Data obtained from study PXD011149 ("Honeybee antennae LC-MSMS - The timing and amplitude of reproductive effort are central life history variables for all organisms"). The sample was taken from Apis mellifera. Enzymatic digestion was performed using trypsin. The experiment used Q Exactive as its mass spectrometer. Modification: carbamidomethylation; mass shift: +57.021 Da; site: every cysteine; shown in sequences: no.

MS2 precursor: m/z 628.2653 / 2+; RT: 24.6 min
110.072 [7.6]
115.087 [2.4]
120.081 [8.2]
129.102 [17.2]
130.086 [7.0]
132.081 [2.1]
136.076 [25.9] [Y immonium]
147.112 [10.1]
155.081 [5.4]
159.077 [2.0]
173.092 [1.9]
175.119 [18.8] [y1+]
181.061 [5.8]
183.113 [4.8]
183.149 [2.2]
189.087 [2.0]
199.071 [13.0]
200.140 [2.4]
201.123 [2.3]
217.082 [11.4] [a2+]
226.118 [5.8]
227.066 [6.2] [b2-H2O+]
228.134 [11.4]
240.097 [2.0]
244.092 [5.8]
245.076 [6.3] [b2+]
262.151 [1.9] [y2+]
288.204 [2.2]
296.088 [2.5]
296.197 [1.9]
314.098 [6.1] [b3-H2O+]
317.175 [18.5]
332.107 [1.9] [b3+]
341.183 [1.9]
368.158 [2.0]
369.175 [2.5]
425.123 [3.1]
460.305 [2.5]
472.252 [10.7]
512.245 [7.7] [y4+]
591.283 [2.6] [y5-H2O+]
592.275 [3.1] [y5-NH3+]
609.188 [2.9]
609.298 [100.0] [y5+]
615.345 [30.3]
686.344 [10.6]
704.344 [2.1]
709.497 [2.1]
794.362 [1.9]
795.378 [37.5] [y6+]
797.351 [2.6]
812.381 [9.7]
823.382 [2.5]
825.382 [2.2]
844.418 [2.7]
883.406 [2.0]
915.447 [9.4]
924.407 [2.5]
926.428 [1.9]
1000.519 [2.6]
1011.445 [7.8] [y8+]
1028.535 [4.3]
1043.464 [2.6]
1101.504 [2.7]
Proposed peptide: EDSEWPSYSR
Assignment confidence: 0.99
PTMs: none | Monoisotopic mass: 1254.5153 Da | Mass error: +0.6 ppm | Matched intensity: 47% | Bonds covered: 7 of 9 | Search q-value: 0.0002 | Neutral mass: 1254.516 Da